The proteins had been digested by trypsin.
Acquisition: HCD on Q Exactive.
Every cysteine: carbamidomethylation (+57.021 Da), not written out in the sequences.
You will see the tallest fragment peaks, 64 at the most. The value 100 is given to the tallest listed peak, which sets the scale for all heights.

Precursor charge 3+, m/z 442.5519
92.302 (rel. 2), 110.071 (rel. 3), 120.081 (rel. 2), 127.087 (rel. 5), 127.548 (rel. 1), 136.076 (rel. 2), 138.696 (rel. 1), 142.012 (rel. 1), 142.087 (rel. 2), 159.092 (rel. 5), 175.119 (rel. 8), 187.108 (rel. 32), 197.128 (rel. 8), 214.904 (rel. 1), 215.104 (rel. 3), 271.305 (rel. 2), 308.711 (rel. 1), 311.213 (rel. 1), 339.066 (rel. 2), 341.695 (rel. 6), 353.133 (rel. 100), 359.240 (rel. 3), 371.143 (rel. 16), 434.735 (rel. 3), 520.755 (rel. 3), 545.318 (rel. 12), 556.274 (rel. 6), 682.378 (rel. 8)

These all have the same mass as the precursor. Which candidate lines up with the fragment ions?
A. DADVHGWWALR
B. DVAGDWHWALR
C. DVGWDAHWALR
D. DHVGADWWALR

It is B, DVAGDWHWALR.

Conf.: 99%
Peak labels:
110.071: imm(H)
159.092: imm(W)
175.119: y1+
187.108: a2+
215.104: b2+
341.695: y5++
359.240: y3+
434.735: y6++
520.755: y8++
545.318: y4+
556.274: y9++
682.378: y5+